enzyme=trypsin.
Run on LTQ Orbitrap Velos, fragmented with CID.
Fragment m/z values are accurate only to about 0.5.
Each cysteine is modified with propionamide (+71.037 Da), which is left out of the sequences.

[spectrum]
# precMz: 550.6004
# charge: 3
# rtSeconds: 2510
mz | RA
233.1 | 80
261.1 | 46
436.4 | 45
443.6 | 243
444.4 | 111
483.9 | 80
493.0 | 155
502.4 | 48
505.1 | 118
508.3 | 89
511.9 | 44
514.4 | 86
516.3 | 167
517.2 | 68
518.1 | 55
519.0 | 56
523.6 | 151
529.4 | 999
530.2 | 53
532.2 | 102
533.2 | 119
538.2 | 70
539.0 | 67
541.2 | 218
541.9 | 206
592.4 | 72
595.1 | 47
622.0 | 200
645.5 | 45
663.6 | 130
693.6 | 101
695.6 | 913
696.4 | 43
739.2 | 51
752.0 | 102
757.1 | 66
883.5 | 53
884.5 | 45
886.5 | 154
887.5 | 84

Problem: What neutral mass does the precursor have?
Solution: First m/z − 1.00728, then × 3: 1648.779 Da.

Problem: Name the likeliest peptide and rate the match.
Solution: M(ox)IM(ox)EELNLKPEDR
Estimated confidence: high, 99%
Not ruled out: n/a

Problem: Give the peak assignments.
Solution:
a(2)	233.1
b(2)	261.1
y(7)^2	436.4
y(8)-18^2	483.9
y(8)^2	493.0
y(4)	516.3
y(4) isotope	517.2
y(10)^2	622.0
y(11)^2	695.6
y(12)^2	752.0

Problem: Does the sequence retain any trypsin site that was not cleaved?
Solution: Missed sites: 0.

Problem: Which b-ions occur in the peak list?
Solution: b2.